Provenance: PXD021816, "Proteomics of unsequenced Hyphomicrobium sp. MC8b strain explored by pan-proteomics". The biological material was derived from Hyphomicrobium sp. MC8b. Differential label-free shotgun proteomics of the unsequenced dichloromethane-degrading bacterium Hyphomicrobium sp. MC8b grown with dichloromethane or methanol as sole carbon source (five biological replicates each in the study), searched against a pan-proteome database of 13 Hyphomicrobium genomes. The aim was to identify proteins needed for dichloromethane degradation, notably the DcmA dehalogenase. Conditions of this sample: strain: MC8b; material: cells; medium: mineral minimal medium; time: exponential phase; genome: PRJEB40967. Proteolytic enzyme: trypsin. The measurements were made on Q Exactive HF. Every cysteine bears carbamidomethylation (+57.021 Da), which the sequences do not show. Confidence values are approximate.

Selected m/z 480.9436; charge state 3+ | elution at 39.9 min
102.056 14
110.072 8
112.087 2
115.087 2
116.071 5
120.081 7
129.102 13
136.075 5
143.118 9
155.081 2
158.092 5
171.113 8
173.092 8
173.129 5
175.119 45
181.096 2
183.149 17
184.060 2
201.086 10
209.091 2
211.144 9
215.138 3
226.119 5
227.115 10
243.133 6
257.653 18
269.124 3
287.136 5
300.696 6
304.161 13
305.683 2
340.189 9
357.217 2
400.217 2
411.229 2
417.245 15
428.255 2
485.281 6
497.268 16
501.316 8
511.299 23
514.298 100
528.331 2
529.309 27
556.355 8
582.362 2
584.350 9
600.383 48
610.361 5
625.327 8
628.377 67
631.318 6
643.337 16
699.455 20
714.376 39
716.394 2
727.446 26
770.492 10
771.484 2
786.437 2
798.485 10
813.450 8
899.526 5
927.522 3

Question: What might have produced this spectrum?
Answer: SRIATVVAEPLER
Confidence: very strong

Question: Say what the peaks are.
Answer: 102.06 immonium E, 112.09 immonium R-NH3, 143.12 VA-CO internal, 155.08 AT-H2O internal, 158.09 y1-NH3, 171.11 VA internal, 173.09 AT internal, 175.12 y1, 183.15 PL-CO internal, 201.09 AE internal, 211.14 PL internal, 215.14 LE-CO internal, 227.12 b2-NH3, 243.13 LE internal, 257.65 y4²⁺, 287.14 y2-NH3, 304.16 y2, 305.68 b6-H2O²⁺, 340.19 EPL internal, 400.22 y3-NH3, 417.25 y3, 497.27 y4-NH3, 501.32 a5, 511.30 b5-H2O, 514.30 y4, 529.31 b5, 600.38 a6, 610.36 b6-H2O, 625.33 y5-H2O, 628.38 b6, 643.34 y5, 699.46 a7, 714.38 y6, 727.45 b7, 770.49 a8, 798.49 b8, 813.45 y7, 899.53 a9, 927.52 b9